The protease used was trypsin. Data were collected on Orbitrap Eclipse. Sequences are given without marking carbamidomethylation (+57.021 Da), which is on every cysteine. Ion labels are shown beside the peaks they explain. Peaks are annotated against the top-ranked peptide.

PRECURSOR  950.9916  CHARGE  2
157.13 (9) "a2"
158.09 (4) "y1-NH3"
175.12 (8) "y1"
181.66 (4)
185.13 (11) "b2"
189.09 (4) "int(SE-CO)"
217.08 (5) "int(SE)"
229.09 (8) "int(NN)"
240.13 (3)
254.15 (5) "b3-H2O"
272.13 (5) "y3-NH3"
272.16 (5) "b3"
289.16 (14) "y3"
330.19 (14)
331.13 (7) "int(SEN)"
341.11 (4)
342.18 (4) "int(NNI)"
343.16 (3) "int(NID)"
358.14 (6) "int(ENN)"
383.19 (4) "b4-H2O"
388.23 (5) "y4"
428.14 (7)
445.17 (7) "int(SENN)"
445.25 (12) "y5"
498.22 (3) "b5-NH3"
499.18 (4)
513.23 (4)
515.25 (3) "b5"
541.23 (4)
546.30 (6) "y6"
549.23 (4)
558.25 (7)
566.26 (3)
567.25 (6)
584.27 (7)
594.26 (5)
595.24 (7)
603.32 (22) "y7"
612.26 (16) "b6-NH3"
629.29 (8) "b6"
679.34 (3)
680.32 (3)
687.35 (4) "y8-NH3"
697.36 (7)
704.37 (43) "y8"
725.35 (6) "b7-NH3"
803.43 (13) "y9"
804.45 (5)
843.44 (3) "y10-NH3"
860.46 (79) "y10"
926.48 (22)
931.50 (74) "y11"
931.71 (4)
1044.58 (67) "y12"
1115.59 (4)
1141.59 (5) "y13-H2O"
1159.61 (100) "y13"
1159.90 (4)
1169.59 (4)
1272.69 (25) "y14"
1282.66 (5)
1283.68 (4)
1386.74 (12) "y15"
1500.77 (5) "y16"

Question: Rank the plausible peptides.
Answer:
  LASENNIDLAGVTGTGVGGR, probability 99%

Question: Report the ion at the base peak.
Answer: The ion observed at m/z 1159.61 is y13. It represents the last 13 residues (DLAGVTGTGVGGR), charge 1+.